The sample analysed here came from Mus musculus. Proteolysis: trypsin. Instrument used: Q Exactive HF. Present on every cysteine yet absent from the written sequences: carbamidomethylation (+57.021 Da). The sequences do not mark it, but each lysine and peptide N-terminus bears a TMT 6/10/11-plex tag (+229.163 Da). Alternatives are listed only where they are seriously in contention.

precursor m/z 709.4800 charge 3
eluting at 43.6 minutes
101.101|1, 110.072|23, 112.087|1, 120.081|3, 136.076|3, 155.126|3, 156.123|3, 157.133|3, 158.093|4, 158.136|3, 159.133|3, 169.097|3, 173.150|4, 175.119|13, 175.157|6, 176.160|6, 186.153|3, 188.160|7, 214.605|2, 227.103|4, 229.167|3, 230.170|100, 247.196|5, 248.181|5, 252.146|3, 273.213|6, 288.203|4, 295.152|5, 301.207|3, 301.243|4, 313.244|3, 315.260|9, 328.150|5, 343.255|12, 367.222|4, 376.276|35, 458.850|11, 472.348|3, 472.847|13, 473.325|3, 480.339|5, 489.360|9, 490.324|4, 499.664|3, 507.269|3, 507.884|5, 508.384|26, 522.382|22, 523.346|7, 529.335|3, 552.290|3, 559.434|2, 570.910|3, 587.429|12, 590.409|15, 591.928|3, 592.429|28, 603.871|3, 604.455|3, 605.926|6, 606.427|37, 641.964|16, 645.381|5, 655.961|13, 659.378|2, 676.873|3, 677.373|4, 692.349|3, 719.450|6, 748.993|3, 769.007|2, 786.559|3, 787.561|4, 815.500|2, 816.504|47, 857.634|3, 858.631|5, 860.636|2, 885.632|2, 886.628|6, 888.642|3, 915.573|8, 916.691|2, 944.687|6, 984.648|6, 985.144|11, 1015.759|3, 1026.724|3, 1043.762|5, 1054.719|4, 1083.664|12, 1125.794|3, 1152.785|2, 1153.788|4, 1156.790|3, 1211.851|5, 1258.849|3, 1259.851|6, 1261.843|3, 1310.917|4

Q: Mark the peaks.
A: 230.170 (whole tag), 816.504 (y5), 606.427 (b5²⁺), 376.276 (y1), 522.382 (b3²⁺), 590.409 (y3), 472.847 (b2²⁺), 655.961 (b6²⁺), 1083.664 (y8), 587.429 (b1), 489.360 (y2), 915.573 (y6), 944.687 (b2), 719.450 (y4), 328.150 (internal PET), 1211.851 (b5), 1043.762 (b3), 1310.917 (b6), 570.910 (b4²⁺), 1026.724 (b3-NH3), 1015.759 (a3), 769.007 (b8²⁺), 559.434 (a1), 916.691 (a2)

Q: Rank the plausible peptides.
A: KKVPAVPETLK
Certainty: 0.99

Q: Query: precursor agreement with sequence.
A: m/z calculated: 709.4743. Resulting error: +8.1 ppm.